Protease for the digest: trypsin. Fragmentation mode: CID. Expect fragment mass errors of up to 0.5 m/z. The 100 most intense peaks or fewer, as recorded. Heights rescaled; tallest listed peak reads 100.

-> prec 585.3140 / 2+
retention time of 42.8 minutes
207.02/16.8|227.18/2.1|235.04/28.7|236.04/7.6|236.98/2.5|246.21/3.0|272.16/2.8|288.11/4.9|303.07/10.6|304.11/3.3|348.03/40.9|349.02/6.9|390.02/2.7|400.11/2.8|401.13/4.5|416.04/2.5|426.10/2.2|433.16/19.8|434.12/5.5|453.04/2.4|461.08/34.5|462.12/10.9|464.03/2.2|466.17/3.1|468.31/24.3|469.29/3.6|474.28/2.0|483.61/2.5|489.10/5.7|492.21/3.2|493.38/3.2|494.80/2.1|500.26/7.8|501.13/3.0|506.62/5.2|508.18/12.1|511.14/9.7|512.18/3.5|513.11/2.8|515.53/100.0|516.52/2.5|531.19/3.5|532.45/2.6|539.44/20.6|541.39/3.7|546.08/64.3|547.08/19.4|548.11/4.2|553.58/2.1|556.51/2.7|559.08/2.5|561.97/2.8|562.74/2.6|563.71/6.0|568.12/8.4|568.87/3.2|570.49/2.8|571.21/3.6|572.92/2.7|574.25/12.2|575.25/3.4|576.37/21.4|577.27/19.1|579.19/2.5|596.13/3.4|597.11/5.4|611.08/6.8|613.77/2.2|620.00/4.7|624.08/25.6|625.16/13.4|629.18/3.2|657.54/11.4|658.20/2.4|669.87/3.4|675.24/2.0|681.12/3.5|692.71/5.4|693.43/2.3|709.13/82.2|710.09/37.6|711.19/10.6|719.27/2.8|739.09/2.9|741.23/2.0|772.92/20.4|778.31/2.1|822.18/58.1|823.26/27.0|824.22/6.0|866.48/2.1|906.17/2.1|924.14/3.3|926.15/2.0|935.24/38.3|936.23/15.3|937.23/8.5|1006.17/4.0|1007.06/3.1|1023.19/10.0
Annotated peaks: y4 = 489.10; y5 = 546.08; y6 = 709.13; y7 = 822.18; y8 = 935.24; y8++ = 468.31; b2 = 235.04; b3 = 348.03; b4 = 461.08; b5 = 624.08; b6 = 681.12; b9 = 1023.19; b8-H2O = 906.17; a2 = 207.02; a4 = 433.16; p-H2O++ = 576.37; b4 isotope = 462.12; y5 isotope = 547.08; b5 isotope = 625.16; y6 isotope = 710.09; y7 isotope = 823.26; y8 isotope = 936.23
Assignment: YAILYGNEVK - very strong, 99%
Precursor error: +0.5 ppm
Intensity explained: 56%
Bonds covered: 6 of 9
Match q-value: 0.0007
Neutral mass: 1168.613 Da
Peptide ends: one end was not made by the enzyme
Order taken from the database: Y1-A2, N7-V9